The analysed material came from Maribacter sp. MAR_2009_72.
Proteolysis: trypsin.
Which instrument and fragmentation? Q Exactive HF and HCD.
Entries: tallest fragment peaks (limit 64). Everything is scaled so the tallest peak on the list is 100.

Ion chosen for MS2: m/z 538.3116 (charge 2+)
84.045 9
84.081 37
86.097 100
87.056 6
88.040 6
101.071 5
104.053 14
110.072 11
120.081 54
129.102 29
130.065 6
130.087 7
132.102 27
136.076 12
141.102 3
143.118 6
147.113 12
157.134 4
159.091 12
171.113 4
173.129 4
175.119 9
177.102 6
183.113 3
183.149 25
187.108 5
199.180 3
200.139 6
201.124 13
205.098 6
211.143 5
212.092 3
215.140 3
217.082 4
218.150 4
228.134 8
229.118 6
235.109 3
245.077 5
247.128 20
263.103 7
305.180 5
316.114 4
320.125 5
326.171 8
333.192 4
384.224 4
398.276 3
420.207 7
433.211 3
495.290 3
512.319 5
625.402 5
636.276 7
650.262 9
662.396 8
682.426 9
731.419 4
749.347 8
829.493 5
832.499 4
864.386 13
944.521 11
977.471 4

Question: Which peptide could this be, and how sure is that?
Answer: KLGVNLGFDL
How sure: 0.99
Alternatives: none in contention

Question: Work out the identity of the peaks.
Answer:
immonium K-NH3: 84.08
immonium L/I: 86.10
immonium N: 87.06
immonium D: 88.04
immonium F: 120.08
y1+: 132.10
y2-H2O+: 229.12
y2+: 247.13
int(GFD): 320.13
int(LGVN): 384.22
b4+: 398.28
y4-H2O+: 433.21
b5-NH3+: 495.29
b5+: 512.32
b6+: 625.40
b7+: 682.43
b8+: 829.49
b9+: 944.52

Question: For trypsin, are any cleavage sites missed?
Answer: 1, C-terminal to K1.

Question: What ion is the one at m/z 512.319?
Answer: Peak m/z 512.319 -> b5+: the first 5 residues (KLGVN), charge 1+.

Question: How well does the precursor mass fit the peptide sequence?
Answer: Compared with the calculated m/z (538.3109), the error amounts to +1.2 ppm.